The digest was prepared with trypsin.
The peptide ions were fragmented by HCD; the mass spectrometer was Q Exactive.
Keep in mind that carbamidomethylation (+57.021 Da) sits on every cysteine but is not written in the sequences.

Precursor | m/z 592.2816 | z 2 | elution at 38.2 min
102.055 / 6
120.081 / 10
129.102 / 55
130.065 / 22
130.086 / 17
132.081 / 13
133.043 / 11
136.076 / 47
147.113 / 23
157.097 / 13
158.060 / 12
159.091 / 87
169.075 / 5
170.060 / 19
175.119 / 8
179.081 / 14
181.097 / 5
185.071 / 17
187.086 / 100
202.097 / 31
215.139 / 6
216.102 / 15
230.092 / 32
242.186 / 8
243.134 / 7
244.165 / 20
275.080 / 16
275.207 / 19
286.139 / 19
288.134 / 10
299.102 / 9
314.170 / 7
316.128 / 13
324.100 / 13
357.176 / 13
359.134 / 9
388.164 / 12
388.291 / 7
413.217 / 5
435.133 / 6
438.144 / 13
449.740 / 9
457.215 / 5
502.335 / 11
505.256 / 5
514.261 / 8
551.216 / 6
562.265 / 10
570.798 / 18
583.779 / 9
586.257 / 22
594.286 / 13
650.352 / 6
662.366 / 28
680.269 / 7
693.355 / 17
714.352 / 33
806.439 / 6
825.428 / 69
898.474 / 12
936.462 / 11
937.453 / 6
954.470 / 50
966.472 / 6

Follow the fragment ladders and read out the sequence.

The precursor m/z of 592.2816 at charge 2+ translates to a neutral mass of 1182.549 Da.

y series, C-terminal residue first, counted from water plus a proton (19.018):
y1 147.113: +128.095 = K
y2 275.207: +128.094 = K
y3 388.291: +113.084 = L/I
y4 502.335: +114.044 = N
y5 662.366: +160.031 = C(+57.02)
y6 825.428: +163.062 = Y
y7 954.470: +129.042 = E
Mass difference, last y ion to MH+: 229.09 = possibly D + N

b series, N-terminal end first, starting from the mass of a proton (1.007):
b ion 230.092: +229.085 = possibly D + N
b ion 359.134: +129.042 = E

These singly charged ions give only part of the sequence: <229.085>EYCNLKK. Mass does not tell L from I, so L stands for either.

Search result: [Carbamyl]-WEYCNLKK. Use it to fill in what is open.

[Carbamyl]-W weighs 229.085, for the gap of 229.085.
The whole peptide comes to 1182.549 Da, against 1182.549 measured.

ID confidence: 85%
Peak labels:
147.113,y1
275.207,y2
388.291,y3
502.335,y4
662.366,y5
825.428,y6
413.217,y6++
954.470,y7
230.092,b1
359.134,b2
129.102,y1-H2O
130.086,y1-NH3
936.462,y7-H2O
202.097,a1
242.186,internal LK
275.080,internal CN
324.100,internal YC
388.164,internal CNL
438.144,internal YCN
102.055,immonium E
133.043,immonium C(cam)
136.076,immonium Y
159.091,immonium W